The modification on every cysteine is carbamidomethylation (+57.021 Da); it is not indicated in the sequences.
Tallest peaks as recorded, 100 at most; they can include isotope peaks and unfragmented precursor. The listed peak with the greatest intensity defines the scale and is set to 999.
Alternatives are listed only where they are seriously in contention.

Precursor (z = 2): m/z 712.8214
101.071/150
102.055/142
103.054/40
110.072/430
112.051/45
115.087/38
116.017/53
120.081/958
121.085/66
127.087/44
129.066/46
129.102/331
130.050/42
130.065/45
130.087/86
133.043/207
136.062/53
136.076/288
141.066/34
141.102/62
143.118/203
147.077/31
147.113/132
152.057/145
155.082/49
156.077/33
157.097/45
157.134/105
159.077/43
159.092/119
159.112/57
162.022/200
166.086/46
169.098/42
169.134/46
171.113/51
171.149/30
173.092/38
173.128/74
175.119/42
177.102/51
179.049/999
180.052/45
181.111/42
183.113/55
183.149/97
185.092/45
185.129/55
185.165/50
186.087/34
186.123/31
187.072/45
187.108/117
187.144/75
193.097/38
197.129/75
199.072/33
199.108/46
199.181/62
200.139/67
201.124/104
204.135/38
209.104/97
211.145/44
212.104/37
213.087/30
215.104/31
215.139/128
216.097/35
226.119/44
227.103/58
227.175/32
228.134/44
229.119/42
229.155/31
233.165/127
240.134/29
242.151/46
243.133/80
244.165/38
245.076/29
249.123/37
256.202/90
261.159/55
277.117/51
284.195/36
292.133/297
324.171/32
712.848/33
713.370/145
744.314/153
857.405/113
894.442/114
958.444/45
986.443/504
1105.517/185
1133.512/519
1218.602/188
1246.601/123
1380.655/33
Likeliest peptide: DVEREDIEFIC - 0.99
Elemental formula: C60H93N15O23S; Theoretical neutral mass: 1423.6289 Da; Error: -0.5 ppm; Explained intensity: 44%; Cleavages seen: 6 of 10; Source protein: T-complex protein 1 subunit delta (Cct4, P80315); Measured neutral mass: 1423.628 Da; Peptide ends: one end was not made by the enzyme
Labelled peaks:
179.05: y1
120.08: imm F
1133.51: b9
986.44: b8
292.13: y2
133.04: imm C(cam)
1218.60: a10
1105.52: a9
744.31: b6
102.06: imm E
1246.60: b10
187.11: a2
857.41: b7
121.09: imm F isotope
180.05: y1 isotope
958.44: a8
215.10: b2

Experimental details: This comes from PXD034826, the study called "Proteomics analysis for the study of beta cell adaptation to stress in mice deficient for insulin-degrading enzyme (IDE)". The sample comes from Mus musculus. Experimental condition: strain: NOD; material: pancreatic islets. Proteins were digested with trypsin. Acquisition was done on timsTOF. Fragments with a clear isotope pattern were recalculated as singly charged ions.